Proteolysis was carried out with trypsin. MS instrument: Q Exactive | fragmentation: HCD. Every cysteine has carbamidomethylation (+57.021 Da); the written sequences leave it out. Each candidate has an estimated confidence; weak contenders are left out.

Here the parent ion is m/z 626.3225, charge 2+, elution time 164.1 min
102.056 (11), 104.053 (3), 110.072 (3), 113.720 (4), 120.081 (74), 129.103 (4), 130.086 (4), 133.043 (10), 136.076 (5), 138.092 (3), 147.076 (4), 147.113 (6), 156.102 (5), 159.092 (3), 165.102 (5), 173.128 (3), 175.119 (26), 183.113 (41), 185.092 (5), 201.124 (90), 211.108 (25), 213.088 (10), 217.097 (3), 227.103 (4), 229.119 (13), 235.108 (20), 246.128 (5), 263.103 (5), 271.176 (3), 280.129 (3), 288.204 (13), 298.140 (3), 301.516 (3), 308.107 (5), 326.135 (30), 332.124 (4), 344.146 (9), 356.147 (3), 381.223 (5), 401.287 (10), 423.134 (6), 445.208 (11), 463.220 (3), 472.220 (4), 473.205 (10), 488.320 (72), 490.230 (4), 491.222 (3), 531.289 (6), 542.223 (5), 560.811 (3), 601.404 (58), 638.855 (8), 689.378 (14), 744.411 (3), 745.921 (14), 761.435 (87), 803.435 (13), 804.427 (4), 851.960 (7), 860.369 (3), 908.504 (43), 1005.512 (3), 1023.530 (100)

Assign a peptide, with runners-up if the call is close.
EVDFCISLLR
Posterior probability: 99%
Alternative assignments: none

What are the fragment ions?
102.06 = a1 | 120.08 = Imm-F | 133.04 = Imm-C(cam) | 175.12 = y1 | 201.12 = a2 | 211.11 = b2-H2O | 229.12 = b2 | 235.11 = internal DF-CO | 263.10 = internal DF | 271.18 = y2-NH3 | 288.20 = y2 | 308.11 = internal FC | 326.14 = b3-H2O | 344.15 = b3 | 381.22 = y6 2+ | 401.29 = y3 | 423.13 = internal DFC | 473.21 = b4-H2O | 488.32 = y4 | 601.40 = y5 | 744.41 = y6-NH3 | 761.44 = y6 | 908.50 = y7 | 1005.51 = y8-H2O | 1023.53 = y8

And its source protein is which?
Integrator complex subunit 3 (INTS3, Q68E01, Homo sapiens), residues 233 to 242 (not unique: other genes encoding it, 6).